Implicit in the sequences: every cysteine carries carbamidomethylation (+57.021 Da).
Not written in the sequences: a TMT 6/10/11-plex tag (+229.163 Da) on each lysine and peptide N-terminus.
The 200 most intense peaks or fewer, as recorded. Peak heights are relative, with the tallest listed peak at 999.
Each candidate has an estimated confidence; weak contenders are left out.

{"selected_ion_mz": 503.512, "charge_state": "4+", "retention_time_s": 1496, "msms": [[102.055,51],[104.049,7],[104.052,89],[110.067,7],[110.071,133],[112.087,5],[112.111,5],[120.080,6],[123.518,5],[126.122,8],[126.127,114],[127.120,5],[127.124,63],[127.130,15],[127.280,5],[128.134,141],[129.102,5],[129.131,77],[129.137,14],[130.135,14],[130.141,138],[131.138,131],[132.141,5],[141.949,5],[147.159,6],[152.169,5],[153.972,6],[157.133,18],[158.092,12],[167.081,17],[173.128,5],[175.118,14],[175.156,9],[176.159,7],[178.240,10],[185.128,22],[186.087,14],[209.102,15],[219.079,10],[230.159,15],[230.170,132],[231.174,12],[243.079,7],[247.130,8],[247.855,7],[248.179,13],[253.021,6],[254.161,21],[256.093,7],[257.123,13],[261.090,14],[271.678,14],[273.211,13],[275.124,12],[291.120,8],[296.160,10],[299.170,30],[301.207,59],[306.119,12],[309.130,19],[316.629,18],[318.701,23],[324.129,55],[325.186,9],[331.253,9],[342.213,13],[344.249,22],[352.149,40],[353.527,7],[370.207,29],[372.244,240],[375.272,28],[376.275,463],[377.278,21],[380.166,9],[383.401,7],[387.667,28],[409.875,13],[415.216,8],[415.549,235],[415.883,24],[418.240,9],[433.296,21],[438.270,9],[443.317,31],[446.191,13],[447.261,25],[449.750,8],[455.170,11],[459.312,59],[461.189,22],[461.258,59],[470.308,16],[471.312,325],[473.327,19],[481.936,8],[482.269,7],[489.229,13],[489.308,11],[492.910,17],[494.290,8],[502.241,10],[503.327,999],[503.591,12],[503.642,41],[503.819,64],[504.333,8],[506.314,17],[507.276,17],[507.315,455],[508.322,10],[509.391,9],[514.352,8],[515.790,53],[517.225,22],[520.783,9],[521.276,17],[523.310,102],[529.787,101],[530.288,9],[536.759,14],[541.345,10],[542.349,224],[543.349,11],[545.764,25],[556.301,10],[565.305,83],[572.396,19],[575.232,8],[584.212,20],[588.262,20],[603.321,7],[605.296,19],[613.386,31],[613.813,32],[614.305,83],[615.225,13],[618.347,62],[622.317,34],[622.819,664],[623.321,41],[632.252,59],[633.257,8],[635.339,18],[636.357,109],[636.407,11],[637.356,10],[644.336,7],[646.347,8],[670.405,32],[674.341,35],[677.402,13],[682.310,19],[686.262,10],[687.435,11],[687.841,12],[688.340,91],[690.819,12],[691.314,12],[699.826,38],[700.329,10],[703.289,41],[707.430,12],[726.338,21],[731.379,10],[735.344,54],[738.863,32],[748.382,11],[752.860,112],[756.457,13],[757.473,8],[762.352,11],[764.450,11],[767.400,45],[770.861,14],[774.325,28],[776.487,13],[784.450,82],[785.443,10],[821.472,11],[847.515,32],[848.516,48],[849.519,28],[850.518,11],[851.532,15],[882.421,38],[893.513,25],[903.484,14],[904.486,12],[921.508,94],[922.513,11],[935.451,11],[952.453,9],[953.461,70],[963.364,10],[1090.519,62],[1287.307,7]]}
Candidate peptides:
  AAVAAGNHHADMEMK (prob. 99%)
Mods: only the fixed ones; Calculated mass: 2010.0181 Da; Intensity explained: 66%; Bonds covered: 14 of 14; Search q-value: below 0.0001; From protein: peptidylprolyl isomerase (FKBP4, A0ABI7Z705); Taxon: Felis catus; Neutral mass: 2010.019 Da
Peak annotations:
  376.275 y(1)+
  507.315 y(2)+
  254.161 y(2)++
  636.357 y(3)+
  767.400 y(4)+
  882.421 y(5)+
  953.461 y(6)+
  1090.519 y(7)+
  545.764 y(7)++
  699.826 y(10)++
  735.344 y(11)++
  770.861 y(12)++
  301.207 b(1)+
  372.244 b(2)+
  471.312 b(3)+
  542.349 b(4)+
  613.386 b(5)+
  670.405 b(6)+
  784.450 b(7)+
  921.508 b(8)+
  461.258 b(8)++
  529.787 b(9)++
  353.527 b(9)+++
  565.305 b(10)++
  622.819 b(11)++
  415.549 b(11)+++
  688.340 b(12)++
  752.860 b(13)++
  489.308 y(2)-H2O+
  618.347 y(3)-H2O+
  935.451 y(6)-H2O+
  536.759 y(7)-H2O++
  690.819 y(10)-H2O++
  726.338 y(11)-H2O++
  762.352 y(12)-NH3++
  520.783 b(9)-H2O++
  521.276 b(9)-NH3++
  556.301 b(10)-H2O++
  613.813 b(11)-H2O++
  273.211 a(1)+
  344.249 a(2)+
  443.317 a(3)+
  514.352 a(4)+
  756.457 a(7)+
  893.513 a(8)+
  209.102 internal HA
  243.079 internal ME-H2O
  247.130 internal HH-CO
  261.090 internal ME
  275.124 internal HH
  299.170 internal VAAG
  309.130 internal GNH
  324.129 internal HAD
  380.166 internal AGNH
  446.191 internal GNHH
  455.170 internal HADM
  461.189 internal HHAD
  102.055 immonium E
  104.052 immonium M
  110.071 immonium H
  230.170 tag ion
  126.122 tag reporter
  126.127 tag reporter
  127.120 tag reporter
  127.124 tag reporter
  127.130 tag reporter
  128.134 tag reporter
  129.131 tag reporter
  129.137 tag reporter
  130.135 tag reporter
  130.141 tag reporter
  131.138 tag reporter
  132.141 tag reporter isotope
  231.174 tag ion isotope
  377.278 y(1)+ isotope
  415.883 b(11)+++ isotope
  508.322 y(2)+ isotope
  530.288 b(9)++ isotope
  543.349 b(4)+ isotope
  623.321 b(11)++ isotope
  637.356 y(3)+ isotope
  691.314 y(10)-H2O++ isotope
  700.329 y(10)++ isotope
  922.513 b(8)+ isotope

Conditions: The sample analysed here came from Felis catus. The sample: material: kidney cortex. Enzyme: trypsin. The mass spectrometer was Orbitrap Fusion Lumos.